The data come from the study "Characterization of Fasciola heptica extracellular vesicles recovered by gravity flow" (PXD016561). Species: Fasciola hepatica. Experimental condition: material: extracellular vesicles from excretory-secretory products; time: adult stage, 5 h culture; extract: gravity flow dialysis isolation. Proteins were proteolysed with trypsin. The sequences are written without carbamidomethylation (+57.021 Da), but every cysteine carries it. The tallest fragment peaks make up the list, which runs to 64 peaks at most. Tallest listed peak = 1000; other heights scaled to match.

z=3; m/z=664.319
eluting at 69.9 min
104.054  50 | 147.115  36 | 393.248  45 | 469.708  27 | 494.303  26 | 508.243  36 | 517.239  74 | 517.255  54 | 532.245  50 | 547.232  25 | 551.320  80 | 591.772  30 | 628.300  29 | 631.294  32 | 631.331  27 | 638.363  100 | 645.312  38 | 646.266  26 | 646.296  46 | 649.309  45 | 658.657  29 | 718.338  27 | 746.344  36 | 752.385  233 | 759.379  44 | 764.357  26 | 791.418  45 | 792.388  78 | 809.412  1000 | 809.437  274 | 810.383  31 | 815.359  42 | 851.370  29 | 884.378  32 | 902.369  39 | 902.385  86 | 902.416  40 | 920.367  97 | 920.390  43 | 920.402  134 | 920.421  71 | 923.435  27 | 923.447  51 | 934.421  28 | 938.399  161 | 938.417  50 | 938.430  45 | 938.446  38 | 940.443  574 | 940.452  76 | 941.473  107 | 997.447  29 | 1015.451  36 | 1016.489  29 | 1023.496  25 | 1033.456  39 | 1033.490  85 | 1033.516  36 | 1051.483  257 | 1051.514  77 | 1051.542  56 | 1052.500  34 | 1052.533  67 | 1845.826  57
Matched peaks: y1 = 147.115; y3 = 393.248; y4 = 494.303; y5 = 551.320; y6 = 638.363; y7 = 752.385; y8 = 809.412; y9 = 940.452; b5 = 649.309; b6 = 764.357; b7 = 851.370; b8 = 938.417; b8^2 = 469.708; b9 = 1051.483; b10^2 = 591.772; y8-18 = 791.418; y8-17 = 792.388; y9-17 = 923.435; b4-18 = 532.245; b6-18 = 746.344; b8-18 = 920.402; b9-18 = 1033.490; b9-18^2 = 517.239; a9 = 1023.496; imm. M = 104.054
Call: EYKEVDSSLMGNSGTFVK (very high, 99%)
Modified residues: none | Formula: C86H135N21O31S | Matched intensity: 50% | Protein match: Retinaldehyde binding protein (D915_003598, A0A2H1CIA4) | Position in protein: 302-319 | Observed mass: 1989.935 Da | Order not fixed by the main ion series: E1-V5, F16-V17